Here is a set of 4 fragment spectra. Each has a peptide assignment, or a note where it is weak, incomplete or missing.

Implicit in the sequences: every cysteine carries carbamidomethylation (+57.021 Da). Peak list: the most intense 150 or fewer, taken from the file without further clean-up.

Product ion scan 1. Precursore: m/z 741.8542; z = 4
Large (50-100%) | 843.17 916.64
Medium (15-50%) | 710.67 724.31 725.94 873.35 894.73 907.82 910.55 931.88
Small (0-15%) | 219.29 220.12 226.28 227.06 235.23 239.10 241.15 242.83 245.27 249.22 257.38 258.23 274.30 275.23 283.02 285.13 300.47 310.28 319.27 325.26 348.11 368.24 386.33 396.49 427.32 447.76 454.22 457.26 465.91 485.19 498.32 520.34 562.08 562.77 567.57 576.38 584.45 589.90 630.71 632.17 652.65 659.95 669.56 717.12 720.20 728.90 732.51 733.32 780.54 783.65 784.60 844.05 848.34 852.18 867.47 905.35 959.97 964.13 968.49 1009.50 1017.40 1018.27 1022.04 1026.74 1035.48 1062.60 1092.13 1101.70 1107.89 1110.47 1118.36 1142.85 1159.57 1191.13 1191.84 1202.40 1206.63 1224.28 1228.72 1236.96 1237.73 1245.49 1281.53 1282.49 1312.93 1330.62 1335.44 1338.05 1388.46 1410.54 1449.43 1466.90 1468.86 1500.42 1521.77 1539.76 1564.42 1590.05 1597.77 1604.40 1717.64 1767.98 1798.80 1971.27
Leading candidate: AMEEM[+31.9898]NGKDLEGENIEIVFAKPPDQK
Confidence: 45%
Alternative assignments: AM[+31.9898]EEMNGKDLEGENIEIVFAKPPDQK, probability 40%
These differ only in where the modification sits.
Peaks accounted for (best match):
275.23 y2
584.45 y5
783.65 y7
465.91 y8++
1142.85 y10
843.17 y15++
907.82 y16++
964.13 y17++
724.31 y19+++
576.38 b10++
669.56 b12++
968.49 b17++
1018.27 b18++
1191.13 b21++
258.23 y2-NH3
720.20 b6-H2O
905.35 b8-H2O

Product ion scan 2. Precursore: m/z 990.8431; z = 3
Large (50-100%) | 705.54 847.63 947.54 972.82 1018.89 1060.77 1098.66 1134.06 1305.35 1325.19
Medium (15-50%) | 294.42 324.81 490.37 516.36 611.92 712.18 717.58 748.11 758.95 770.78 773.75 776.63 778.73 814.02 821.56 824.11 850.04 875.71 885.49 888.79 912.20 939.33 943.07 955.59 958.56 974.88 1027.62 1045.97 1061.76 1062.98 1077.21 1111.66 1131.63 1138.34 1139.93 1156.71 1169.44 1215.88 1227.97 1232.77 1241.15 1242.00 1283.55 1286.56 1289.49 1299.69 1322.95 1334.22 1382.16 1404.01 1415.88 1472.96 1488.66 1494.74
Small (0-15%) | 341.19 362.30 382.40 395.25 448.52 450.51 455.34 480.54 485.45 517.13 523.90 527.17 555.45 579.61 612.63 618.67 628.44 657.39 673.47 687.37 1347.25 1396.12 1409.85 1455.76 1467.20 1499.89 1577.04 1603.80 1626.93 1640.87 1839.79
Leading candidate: [+26.0157]-QQAYRDKLAQQQAAAAAAAAAAASQQGSAK
Confidence: 35%
Alternative assignments: -
Peaks accounted for:
362.30 y4
490.37 y5
618.67 y6
705.54 y7
776.63 y8
847.63 y9
1060.77 y12
1131.63 y13
1415.88 y17
1227.97 y26++
673.47 b5
778.73 b13++
1626.93 b14
814.02 b14++
1062.98 b21++
1134.06 b23++
1241.15 b25++
1305.35 b26++
628.44 y15-H2O++
1404.01 b29-H2O++
1061.76 y12 M+1

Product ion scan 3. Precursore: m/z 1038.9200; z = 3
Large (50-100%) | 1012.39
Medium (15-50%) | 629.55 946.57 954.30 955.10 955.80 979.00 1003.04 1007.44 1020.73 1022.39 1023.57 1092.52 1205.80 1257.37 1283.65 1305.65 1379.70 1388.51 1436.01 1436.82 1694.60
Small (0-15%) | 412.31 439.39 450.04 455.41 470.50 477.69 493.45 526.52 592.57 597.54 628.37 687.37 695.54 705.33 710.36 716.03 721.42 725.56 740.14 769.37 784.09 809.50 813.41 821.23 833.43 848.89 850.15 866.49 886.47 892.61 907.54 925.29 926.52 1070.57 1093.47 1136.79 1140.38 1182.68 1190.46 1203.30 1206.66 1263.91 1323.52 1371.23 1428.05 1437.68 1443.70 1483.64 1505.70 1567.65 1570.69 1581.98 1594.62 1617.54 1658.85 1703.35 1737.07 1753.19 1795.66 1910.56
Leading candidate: N[+0.9840]DEELNKLLGGVTIAQGGVLPNIQAVLLPK
Confidence: 35%
Alternative assignments: NDEELN[+0.9840]KLLGGVTIAQGGVLPNIQAVLLPK, probability 35%; NDEELNKLLGGVTIAQ[+0.9840]GGVLPNIQAVLLPK, probability 10%
These differ only in where the modification sits.
Peaks accounted for (best match):
470.50 y4
1092.52 y10
1205.80 y11
809.50 y16++
1023.57 y21++
1257.37 y25++
1070.57 b9
1283.65 b12
848.89 b16++
955.80 b19++
1012.39 b20++
1323.52 b26++
1379.70 b27++
1436.01 b28++
907.54 y18-H2O++
946.57 b19-H2O++
1003.04 b20-H2O++
1371.23 b27-NH3++ or b27-H2O++
1093.47 y10 M+1
1206.66 y11 M+1

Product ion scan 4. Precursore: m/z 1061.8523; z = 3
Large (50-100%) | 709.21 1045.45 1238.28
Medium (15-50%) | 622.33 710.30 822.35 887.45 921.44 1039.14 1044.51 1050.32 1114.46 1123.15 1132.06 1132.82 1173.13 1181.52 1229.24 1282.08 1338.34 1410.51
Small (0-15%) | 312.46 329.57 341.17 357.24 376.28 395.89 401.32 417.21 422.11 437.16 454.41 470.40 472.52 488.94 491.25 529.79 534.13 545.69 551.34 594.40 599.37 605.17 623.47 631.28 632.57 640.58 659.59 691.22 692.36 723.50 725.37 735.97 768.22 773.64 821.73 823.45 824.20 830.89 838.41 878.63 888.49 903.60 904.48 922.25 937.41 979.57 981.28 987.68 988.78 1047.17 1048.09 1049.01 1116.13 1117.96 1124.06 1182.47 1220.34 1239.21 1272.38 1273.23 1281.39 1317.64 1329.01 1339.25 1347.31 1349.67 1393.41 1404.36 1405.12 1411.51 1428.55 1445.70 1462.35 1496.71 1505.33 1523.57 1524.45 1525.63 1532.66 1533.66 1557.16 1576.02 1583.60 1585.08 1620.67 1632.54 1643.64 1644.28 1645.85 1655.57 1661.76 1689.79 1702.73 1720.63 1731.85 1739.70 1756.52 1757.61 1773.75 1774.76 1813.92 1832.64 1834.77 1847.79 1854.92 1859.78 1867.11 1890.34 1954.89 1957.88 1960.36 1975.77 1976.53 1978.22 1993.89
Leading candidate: QLYEEEIRE[+14.0157]LQSQISDTSVVLSMDNSR
Confidence: 25%
Alternative assignments: QLYEE[+14.0157]EIRELQSQISDTSVVLSMDNSR, probability 20%; QLYEEE[+14.0157]IRELQSQISDTSVVLSMDNSR, probability 20%; QLYE[+14.0157]EEIRELQSQISDTSVVLSMDNSR, probability 15%
These differ only in where the modification sits.
Peaks accounted for (best match):
376.28 y3
491.25 y4
622.33 y5
709.21 y6
822.35 y7
921.44 y8
1410.51 y13
1523.57 y14
1317.64 b10
659.59 b10++
1445.70 b11
723.50 b11++
1532.66 b12
830.89 b13++
1773.75 b14
988.78 b16++
1039.14 b17++
1132.06 b19++
1181.52 b20++
1238.28 b21++
1282.08 b22++
1347.31 b23++
1405.12 b24++
1505.33 b26++
691.22 y6-H2O
692.36 y6-NH3
1044.51 b8-NH3
979.57 b16-H2O++
1123.15 b19-H2O++
1229.24 b21-H2O++
1338.34 b23-H2O++
887.45 b14++ or b7-H2O
623.47 y5 M+1
710.30 y6 M+1
823.45 y7 M+1
922.25 y8 M+1
1411.51 y13 M+1
1524.45 y14 M+1
1533.66 b12 M+1
1774.76 b14 M+1

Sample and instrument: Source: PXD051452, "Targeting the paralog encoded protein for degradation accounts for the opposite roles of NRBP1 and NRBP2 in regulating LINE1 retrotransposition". Derived from Homo sapiens. The study asks how the paralogous pseudokinases NRBP1 and NRBP2 regulate LINE1 retrotransposition. Endogenous NRBP1/2 was immunoprecipitated from MCF-7 cells with an antibody recognising both proteins and compared with a normal rabbit IgG control, in three replicates, to define the interactome. Enzyme: trypsin. Fragments were measured at unit resolution, so match them within 0.5 m/z.